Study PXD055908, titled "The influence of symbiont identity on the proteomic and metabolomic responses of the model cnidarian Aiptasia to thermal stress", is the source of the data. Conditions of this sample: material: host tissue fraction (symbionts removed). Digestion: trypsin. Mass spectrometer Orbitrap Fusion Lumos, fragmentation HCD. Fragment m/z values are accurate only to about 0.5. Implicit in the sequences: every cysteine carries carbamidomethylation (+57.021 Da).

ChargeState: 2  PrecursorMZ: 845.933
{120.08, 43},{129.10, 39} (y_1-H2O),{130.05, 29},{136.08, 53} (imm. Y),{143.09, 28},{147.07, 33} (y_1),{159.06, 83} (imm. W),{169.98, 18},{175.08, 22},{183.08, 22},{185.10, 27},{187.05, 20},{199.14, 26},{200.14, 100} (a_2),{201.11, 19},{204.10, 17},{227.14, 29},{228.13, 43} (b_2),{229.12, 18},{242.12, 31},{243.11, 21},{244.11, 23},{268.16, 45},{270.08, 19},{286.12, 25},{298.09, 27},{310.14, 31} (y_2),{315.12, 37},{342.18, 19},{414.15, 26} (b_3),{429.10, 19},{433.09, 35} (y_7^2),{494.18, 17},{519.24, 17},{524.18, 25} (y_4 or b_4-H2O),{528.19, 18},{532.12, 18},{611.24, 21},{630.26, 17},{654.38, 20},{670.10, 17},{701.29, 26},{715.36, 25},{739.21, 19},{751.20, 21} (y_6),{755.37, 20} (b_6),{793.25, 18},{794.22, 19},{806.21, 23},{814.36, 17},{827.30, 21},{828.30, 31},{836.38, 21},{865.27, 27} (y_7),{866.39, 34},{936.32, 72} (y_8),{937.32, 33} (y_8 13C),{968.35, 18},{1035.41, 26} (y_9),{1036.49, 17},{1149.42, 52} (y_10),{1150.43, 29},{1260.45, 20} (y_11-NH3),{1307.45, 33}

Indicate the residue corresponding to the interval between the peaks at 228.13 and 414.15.
gap=186.02; residue=tryptophan (W); residue mass=186.08

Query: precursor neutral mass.
Applying (m/z − 1.00728) × 2 yields 1689.851 Da.

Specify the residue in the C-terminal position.
K = lysine.

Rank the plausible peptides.
NIWQNVANNLDVYK, 0.99

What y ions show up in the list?
y1, y2, y6, y7, y8, y9 and y10.

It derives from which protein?
Multifunctional fusion protein (A0A913YAU2), residues 284 to 297.

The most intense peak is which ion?
Ion: a_2. m/z: 200.14. Corresponds to the first 2 residues (NI), charge 1+, minus CO.

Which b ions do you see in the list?
b2, b3 and b6.